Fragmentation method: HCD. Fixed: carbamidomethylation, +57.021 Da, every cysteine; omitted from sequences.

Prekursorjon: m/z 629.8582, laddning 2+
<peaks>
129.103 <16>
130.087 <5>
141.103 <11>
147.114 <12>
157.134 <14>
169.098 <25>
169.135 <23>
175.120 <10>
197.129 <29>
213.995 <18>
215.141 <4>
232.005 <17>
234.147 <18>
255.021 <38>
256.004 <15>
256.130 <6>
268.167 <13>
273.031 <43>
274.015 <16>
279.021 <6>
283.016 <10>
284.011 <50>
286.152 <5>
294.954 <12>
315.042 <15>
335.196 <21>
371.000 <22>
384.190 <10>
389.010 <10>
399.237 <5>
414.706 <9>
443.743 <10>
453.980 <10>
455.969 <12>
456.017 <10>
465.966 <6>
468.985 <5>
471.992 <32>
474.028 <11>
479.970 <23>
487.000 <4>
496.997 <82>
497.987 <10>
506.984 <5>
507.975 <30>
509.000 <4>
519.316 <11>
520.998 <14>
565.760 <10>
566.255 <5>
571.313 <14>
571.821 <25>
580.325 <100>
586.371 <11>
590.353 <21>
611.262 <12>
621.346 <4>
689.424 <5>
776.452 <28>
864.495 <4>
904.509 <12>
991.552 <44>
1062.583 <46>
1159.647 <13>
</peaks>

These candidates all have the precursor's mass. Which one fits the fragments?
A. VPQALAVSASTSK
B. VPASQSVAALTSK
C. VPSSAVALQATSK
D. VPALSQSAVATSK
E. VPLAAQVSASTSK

B
The number of matched b and y ions is 7 for A, 14 for B, 7 for C, 9 for D and 7 for E.

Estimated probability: 99%
Marked peaks:
129.103 y1-H2O+
130.087 y1-NH3+
147.114 y1+
169.135 a2+
197.129 b2+
234.147 y2+
256.130 int PAS
268.167 b3+
335.196 y3+
384.190 int PASQ
519.316 y5+
571.313 y12-H2O++
580.325 y12++
590.353 y6+
621.346 parent-NH3++
689.424 y7+
776.452 y8+
904.509 y9+
991.552 y10+
1062.583 y11+
1159.647 y12+